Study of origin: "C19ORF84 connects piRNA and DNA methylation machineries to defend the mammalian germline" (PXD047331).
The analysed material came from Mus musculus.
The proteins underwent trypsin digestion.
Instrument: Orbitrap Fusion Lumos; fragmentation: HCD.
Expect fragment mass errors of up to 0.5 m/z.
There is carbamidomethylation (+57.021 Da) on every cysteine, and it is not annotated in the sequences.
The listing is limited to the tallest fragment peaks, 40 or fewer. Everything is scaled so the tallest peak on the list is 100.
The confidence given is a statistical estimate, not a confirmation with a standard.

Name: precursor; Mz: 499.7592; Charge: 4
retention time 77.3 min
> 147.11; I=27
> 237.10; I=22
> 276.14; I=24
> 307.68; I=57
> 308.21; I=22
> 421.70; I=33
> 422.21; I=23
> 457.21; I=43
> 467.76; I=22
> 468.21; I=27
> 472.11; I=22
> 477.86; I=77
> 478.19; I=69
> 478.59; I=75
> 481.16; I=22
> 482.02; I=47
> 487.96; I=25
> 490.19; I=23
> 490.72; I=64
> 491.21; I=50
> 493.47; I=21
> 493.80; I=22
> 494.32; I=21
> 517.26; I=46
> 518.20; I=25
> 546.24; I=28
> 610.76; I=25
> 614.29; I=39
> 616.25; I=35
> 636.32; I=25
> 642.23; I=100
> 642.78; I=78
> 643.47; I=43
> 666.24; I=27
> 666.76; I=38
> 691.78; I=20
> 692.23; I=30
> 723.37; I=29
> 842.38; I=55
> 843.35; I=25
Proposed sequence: GLLSSSHHSVYDVPPSVSK
Estimated confidence: fairly confident
Mods: none
Chemical formula: C88H138N24O29
Monoisotopic mass: 1995.0062 Da
Precursor mass error: +0.8 ppm
Backbone bonds with an ion: 5 of 18
From protein: Breast cancer anti-estrogen resistance protein 1 (Bcar1, Q61140)
Location: 300-318
Species: Mus musculus
Neutral mass: 1995.008 Da
Order not fixed by the main ion series: G1-S9, V10-D12, P15-S18
Matched peaks:
- 147.11: y1
- 307.68: y6++
- 517.26: y5
- 546.24: y10++
- 614.29: y6
- 642.23: b12++
- 692.23: b13++